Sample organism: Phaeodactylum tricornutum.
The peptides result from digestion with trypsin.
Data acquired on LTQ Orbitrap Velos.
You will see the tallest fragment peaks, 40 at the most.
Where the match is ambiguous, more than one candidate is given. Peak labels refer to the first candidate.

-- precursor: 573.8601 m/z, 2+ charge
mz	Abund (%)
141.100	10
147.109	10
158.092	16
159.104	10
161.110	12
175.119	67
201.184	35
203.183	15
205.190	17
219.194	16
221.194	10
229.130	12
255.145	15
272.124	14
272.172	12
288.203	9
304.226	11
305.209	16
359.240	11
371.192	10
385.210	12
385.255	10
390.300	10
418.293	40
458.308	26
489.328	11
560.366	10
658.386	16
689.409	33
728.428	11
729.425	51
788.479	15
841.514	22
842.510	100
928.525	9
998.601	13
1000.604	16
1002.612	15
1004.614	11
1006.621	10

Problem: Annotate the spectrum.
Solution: 175.119 = y1; 359.240 = y3; 458.308 = y4; 658.386 = y6; 729.425 = y7; 418.293 = b1; 489.328 = b2; 560.366 = b3; 689.409 = b4; 788.479 = b5; 158.092 = y1-NH3; 229.130 = y2-NH3; 390.300 = a1; 272.124 = int(AAE); 371.192 = int(AAEV); 305.209 = tag ion

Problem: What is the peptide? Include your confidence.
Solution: {"[+304.2054]-LAAEVLAR": "99%"}